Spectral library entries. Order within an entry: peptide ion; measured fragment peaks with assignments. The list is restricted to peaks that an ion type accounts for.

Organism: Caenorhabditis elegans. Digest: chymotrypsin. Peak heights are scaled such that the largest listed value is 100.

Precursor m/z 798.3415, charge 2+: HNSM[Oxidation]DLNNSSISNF
252.109 / 61 = b2
263.103 / 64 = y2-NH3
280.130 / 52 = y2
471.690 / 58 = b8 2+
486.177 / 37 = b4
601.203 / 100 = b5
714.288 / 59 = b6
828.329 / 79 = b7
942.375 / 56 = b8
1052.438 / 40 = b10-CH4SO
1098.423 / 93 = b10-H2O
1116.437 / 63 = b10
How sure: 99%

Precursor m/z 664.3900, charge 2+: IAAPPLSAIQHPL
141.102 / 8 = internal AP-CO
157.133 / 14 = a2
169.097 / 9 = internal AP
185.128 / 38 = b2
211.144 / 9 = y2-H2O
229.154 / 62 = y2
308.197 / 7 = internal PPL
366.213 / 11 = y3
466.266 / 7 = internal PPLSA
579.350 / 9 = internal PPLSAI
610.355 / 10 = internal PLSAIQ
747.414 / 24 = y7-H2O
765.425 / 20 = y7
878.511 / 7 = y8
975.561 / 51 = y9
1072.615 / 100 = y10
How sure: 99%

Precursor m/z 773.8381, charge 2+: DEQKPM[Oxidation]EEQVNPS
203.103 / 100 = y2
212.103 / 3 = internal NP
217.082 / 10 = a2
245.077 / 10 = b2
245.096 / 7 = internal PM[Oxidation]
258.109 / 3 = internal EQ
299.136 / 4 = y3-H2O
300.120 / 9 = y3-NH3
317.146 / 6 = y3
373.136 / 10 = b3
503.182 / 10 = internal PM[Oxidation]EE
631.243 / 13 = internal PM[Oxidation]EEQ
730.311 / 8 = internal PM[Oxidation]EEQV
874.364 / 6 = b7
1003.409 / 9 = b8
1067.465 / 4 = b9-CH4SO
1113.459 / 3 = b9-H2O
1131.468 / 11 = b9
1166.538 / 4 = b10-CH4SO
1230.532 / 5 = b10
1280.580 / 8 = b11-CH4SO
1344.580 / 11 = b11
How sure: 99%

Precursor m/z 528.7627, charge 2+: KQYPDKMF
104.053 / 39 = imm(M)
120.080 / 45 = imm(F)
136.076 / 30 = imm(Y)
166.086 / 50 = y1
239.151 / 31 = b2-H2O
257.161 / 22 = b2
297.127 / 30 = y2
341.182 / 100 = internal PDK
402.214 / 20 = b3-H2O
420.225 / 36 = b3
425.222 / 24 = y3
472.223 / 61 = internal PDKM
504.246 / 40 = internal YPDK
632.305 / 34 = b5
637.303 / 50 = y5
760.400 / 39 = b6
800.367 / 39 = y6
873.432 / 22 = b7-H2O
How sure: 99%

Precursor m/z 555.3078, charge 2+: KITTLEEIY
136.076 / 55 = imm(Y)
182.081 / 100 = y1
197.129 / 7 = internal IT-H2O
214.192 / 6 = a2
215.139 / 16 = internal IT
241.082 / 8 = internal EE-H2O
243.134 / 9 = internal LE
259.093 / 18 = internal EE
295.166 / 16 = y2
325.224 / 8 = b3-H2O
343.235 / 11 = b3
372.177 / 17 = internal LEE
426.272 / 5 = b4-H2O
444.283 / 7 = b4
445.231 / 13 = internal TTLE
473.226 / 10 = internal TLEE
529.372 / 11 = a5
539.357 / 9 = b5-H2O
557.367 / 21 = b5
658.415 / 8 = a6
668.401 / 8 = b6-H2O
686.410 / 34 = b6
787.458 / 22 = a7
797.442 / 19 = b7-H2O
815.453 / 73 = b7
900.540 / 10 = a8
928.536 / 12 = b8
How sure: 99%